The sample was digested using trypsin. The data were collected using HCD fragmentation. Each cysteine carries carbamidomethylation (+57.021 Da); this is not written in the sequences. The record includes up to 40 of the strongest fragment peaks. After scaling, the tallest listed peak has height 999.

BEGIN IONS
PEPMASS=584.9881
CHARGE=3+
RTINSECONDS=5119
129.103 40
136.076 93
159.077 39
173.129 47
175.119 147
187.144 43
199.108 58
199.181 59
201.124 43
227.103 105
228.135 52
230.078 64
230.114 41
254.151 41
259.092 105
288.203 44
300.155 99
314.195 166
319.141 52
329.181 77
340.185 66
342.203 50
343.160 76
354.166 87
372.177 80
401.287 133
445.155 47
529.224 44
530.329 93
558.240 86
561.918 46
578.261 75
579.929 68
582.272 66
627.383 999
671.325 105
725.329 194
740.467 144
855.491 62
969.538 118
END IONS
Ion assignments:
175.12,y1 +R
288.20,y2 +I
401.29,y3 +L
530.33,y4 +E
627.38,y5 +P
314.20,y5(2+)
740.47,y6 +L
855.49,y7 +D
969.54,y8 +N
259.09,b2 +EE
372.18,b3 +I
671.33,b6 +IDA
354.17,b3-H2O
582.27,b5-H2O
199.11,PE-CO internal
227.10,PE internal
228.14,LN internal
230.08,ND internal
300.16,IDA internal
340.19,LPE internal
342.20,IID internal
343.16,LND internal
Peptide call: EEIIDALNDLPELIR
Match confidence: firm, 99%
Theoretical neutral mass: 1751.9305 Da; Mass error: +6.8 ppm; Intensity explained: 72%; Bond coverage: 11 of 14; Order not shown by the fragments: I4-A6